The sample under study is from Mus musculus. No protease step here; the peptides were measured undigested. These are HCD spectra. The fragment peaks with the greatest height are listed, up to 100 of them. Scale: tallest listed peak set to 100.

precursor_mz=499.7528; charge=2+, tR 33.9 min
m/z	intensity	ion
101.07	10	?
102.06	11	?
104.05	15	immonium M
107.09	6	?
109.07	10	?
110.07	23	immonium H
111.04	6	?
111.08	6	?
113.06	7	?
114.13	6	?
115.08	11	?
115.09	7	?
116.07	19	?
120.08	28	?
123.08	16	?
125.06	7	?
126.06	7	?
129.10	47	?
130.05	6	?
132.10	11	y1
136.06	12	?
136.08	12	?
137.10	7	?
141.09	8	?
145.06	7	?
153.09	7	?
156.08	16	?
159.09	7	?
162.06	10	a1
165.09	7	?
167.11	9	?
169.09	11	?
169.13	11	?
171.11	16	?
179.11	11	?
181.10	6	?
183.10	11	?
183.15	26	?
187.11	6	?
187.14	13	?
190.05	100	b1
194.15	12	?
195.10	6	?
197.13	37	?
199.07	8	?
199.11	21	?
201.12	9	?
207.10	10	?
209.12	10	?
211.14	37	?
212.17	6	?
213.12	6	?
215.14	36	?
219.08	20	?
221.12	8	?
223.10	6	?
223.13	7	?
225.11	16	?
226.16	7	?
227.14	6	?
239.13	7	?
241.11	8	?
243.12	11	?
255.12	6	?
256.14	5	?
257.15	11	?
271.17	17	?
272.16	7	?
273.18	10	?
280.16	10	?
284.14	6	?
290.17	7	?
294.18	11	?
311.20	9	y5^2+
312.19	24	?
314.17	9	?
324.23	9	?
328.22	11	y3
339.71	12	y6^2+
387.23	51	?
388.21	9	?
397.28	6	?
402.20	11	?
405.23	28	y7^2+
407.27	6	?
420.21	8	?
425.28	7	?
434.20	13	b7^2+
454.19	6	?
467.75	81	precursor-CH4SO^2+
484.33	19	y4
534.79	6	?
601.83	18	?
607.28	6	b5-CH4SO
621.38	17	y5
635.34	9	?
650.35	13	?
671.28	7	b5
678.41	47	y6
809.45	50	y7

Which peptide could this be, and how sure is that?
(+42.01)-M(+15.99)MGHRPVL, very high